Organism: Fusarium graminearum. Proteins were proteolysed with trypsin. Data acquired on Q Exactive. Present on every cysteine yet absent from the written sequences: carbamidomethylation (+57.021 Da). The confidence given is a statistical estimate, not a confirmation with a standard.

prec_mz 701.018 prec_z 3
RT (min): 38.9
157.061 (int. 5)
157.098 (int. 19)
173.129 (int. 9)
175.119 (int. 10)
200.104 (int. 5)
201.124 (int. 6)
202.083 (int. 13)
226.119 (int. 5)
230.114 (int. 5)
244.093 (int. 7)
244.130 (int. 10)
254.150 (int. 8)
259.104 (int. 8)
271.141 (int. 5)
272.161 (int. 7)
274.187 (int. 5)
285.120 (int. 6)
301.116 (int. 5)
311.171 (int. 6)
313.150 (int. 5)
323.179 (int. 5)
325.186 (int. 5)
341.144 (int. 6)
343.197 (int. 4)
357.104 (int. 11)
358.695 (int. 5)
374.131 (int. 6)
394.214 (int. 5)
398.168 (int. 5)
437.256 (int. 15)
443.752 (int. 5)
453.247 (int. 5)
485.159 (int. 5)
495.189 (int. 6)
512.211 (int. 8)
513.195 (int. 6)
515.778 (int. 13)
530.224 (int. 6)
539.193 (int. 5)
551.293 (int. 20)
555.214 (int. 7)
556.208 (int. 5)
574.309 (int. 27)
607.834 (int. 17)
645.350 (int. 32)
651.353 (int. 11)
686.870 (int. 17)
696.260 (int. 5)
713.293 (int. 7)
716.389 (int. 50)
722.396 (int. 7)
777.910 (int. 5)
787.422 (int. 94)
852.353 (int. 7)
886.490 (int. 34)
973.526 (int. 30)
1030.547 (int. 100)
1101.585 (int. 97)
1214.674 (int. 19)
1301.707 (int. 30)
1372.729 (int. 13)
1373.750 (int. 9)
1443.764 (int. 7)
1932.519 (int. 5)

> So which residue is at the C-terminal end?
R, that is, arginine.

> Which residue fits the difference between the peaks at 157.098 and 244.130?
The gap comes to 87.032. The residue that fits is serine (S), residue mass 87.032.

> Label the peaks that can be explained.
- y1+ +R, 175.119
- y2+ +V, 274.187
- y3+ +Y, 437.256
- y4+ +H, 574.309
- y5+ +A, 645.350
- y5++, 323.179
- y6+ +A, 716.389
- y6++, 358.695
- y7+ +A, 787.422
- y7++, 394.214
- y8+ +V, 886.490
- y8++, 443.752
- y9+ +S, 973.526
- y10+ +G, 1030.547
- y10++, 515.778
- y11+ +A, 1101.585
- y11++, 551.293
- y12+ +I, 1214.674
- y12++, 607.834
- y13+ +S, 1301.707
- y13++, 651.353
- y14+ +A, 1372.729
- y14++, 686.870
- y15+ +A, 1443.764
- y15++, 722.396
- b2+ +GV, 157.098
- b3+ +S, 244.130
- b6+ +NGD, 530.224
- y16-NH3++, 777.910
- b3-H2O+, 226.119
- b4-NH3+, 341.144
- b5-NH3+, 398.168
- b6-H2O+, 512.211
- b6-NH3+, 513.195
- internal SI-CO, 173.129
- internal QA, 200.104
- internal SI, 201.124
- internal SN, 202.083
- internal AAS, 230.114
- internal DQ, 244.093
- internal ASI-H2O, 254.150
- internal SNG, 259.104
- internal QAA, 271.141
- internal ASI, 272.161
- internal GDQ, 301.116
- internal AASI, 343.197
- internal SNGD, 374.131

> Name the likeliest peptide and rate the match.
GVSNGDQAASIAGSVAAAHYVR
Confidence in the match: confident